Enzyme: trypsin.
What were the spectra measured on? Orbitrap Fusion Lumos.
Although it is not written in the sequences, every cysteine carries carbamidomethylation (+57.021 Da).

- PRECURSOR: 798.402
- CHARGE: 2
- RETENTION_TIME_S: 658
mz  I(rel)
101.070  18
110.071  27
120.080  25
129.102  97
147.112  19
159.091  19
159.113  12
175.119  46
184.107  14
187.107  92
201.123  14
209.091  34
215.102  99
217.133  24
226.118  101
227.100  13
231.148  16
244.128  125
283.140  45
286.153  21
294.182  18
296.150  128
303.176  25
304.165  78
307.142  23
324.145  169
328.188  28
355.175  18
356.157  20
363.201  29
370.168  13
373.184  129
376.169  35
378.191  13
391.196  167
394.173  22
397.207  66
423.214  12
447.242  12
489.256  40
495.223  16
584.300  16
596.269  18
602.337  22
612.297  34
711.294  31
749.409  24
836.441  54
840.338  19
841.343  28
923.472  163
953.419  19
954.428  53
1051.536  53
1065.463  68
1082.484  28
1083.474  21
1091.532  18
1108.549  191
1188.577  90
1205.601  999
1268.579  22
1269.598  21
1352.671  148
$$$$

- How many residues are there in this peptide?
  Peptide length = 13 residues.

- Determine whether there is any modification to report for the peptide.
  The answer is no.

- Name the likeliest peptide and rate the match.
  #1 DKFPGQSSFLWQR (prob. 99%)

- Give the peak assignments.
  101.070 [imm(Q)], 120.080 [imm(F)], 159.091 [imm(W)], 175.119 [y1], 226.118 [b2-H2O], 227.100 [b2-NH3], 244.128 [b2], 283.140 [PGQ internal], 286.153 [y2-NH3], 303.176 [y2], 363.201 [a3], 370.168 [PGQS internal], 373.184 [b3-H2O], 391.196 [b3], 489.256 [y3], 602.337 [y4], 749.409 [y5], 836.441 [y6], 923.472 [y7], 1051.536 [y8], 1091.532 [y9-NH3], 1108.549 [y9], 1188.577 [y10-NH3], 1205.601 [y10], 1352.671 [y11]

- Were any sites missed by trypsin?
  1, namely after K2.

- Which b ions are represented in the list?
  b2 and b3.

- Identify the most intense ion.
  Ion: y10. m/z: 1205.601. Corresponds to the last 10 residues (PGQSSFLWQR), charge 1+.

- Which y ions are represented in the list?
  y1, y2, y3, y4, y5, y6, y7, y8, y9, y10 and y11.